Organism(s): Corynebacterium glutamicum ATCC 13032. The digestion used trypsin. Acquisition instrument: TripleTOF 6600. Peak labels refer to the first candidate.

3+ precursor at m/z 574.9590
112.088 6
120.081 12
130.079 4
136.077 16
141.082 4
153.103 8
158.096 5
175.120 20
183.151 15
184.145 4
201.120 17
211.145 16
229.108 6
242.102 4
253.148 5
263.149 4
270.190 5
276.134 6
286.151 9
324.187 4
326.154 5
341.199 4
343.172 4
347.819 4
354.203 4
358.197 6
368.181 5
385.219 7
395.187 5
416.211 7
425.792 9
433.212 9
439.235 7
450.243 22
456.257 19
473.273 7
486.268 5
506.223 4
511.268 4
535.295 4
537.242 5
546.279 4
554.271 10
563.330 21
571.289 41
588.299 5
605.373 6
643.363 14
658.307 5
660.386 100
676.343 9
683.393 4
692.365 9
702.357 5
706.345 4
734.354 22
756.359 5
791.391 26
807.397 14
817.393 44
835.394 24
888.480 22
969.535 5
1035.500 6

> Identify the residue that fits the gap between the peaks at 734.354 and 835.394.
The peaks are 101.040 apart, matching threonine (T) with residue mass 101.048.

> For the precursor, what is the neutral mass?
The neutral mass is 1721.855 Da, from (m/z − 1.00728) × 3.

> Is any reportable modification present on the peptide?
Negative.

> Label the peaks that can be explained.
175.12 is y1; 450.24 is y3; 563.33 is y4; 660.39 is y5; 888.48 is y7; 385.22 is b3; 456.26 is b4; 571.29 is b5; 286.15 is b5^2+; 734.35 is b6; 835.39 is b7; 433.21 is y3-NH3; 643.36 is y5-NH3; 486.27 is y8-H2O^2+; 439.24 is b4-NH3; 817.39 is b7-H2O; 201.12 is a2; 183.15 is internal PL-CO; 211.15 is internal PL; 276.13 is internal FQ; 326.15 is internal PMP; 343.17 is internal RAD; 112.09 is imm. R-NH3; 120.08 is imm. F; 136.08 is imm. Y

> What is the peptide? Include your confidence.
DLRADYTPMPLFQR
Conf.: firm, 99%

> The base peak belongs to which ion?
The ion observed at m/z 660.386 is y5. It represents the last 5 residues (PLFQR), charge 1+.

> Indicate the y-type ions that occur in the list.
y1, y3, y4, y5 and y7.